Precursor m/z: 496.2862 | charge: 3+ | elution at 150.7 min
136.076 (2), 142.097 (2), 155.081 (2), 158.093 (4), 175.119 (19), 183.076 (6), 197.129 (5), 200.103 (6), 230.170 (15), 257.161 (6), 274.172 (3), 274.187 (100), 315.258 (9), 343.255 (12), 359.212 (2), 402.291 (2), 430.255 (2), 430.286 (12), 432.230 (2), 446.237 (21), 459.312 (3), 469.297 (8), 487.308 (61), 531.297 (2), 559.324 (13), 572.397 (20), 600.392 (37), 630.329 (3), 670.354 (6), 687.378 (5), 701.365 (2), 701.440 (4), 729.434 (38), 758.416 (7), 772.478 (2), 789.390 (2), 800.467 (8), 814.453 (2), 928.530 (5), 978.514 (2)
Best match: [TMT6plex]-ISGIEAQLGDVR
ID confidence: 0.99
Calculated mass: 1485.8354 Da; Intensity explained: 92%; Cleavages seen: 10 of 11; Source protein: Keratin, type I cytoskeletal 19 (KRT19, P08727); Cleavage: one end was not made by the enzyme; Order taken from the database: G9-D10
Fragment ions: y1+ +R = 175.119 | y2+ +V = 274.187 | y4+ +GD = 446.237 | y5+ +L = 559.324 | y6+ +Q = 687.378 | y7+ +A = 758.416 | b1+ +[TMT6plex]-I = 343.255 | b2+ +S = 430.286 | b3+ +G = 487.308 | b4+ +I = 600.392 | b5+ +E = 729.434 | b6+ +A = 800.467 | b7+ +Q = 928.530 | y1-NH3+ = 158.093 | y2-NH3+ = 257.161 | y6-NH3+ = 670.354 | b3-H2O+ = 469.297 | a1+ = 315.258 | a2+ = 402.291 | a3+ = 459.312 | a4+ = 572.397 | a5+ = 701.440 | a6+ = 772.478 | int AQ = 200.103 | cleaved tag = 230.170

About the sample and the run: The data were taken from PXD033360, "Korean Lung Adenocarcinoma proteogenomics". Taxon: Homo sapiens. Sample details: material: lung tissue; clinical group: never-smoker lung adenocarcinoma without EGFR or ALK alteration; extract: tryptic peptides, high-pH reversed-phase fraction, global proteome; fraction: 15. The protease used was trypsin. Instrument used: Q Exactive. Fragmentation used: HCD.